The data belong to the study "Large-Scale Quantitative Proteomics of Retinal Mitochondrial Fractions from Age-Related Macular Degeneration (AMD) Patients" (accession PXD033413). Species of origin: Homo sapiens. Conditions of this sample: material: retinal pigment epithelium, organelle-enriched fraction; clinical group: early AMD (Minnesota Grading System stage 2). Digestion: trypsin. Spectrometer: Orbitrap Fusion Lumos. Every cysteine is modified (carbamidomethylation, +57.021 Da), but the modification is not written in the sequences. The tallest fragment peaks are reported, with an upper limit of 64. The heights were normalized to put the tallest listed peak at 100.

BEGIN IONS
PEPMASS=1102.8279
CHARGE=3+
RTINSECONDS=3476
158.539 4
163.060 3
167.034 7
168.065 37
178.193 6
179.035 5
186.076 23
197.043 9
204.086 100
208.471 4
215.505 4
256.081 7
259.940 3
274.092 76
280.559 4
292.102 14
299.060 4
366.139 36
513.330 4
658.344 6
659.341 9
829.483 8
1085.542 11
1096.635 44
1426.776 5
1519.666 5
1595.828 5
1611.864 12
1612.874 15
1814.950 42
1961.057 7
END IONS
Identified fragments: 168.065 is ox HexNAc-2H2O | 186.076 is ox HexNAc-H2O | 204.086 is ox HexNAc | 274.092 is ox NeuAc-H2O | 292.102 is ox NeuAc | 366.139 is ox HexHexNAc | 829.483 is y8 | 1096.635 is y11 | 1426.776 is y14 | 1611.864 is Y0 | 1612.874 is Y0 13C | 1814.950 is Y1
Leading candidate: ANTTQPGIVEGGQVLK carrying about 1695 Da of N-glycan of unsettled composition
Match confidence: 0.90
Precursor neutral mass: 3305.462 Da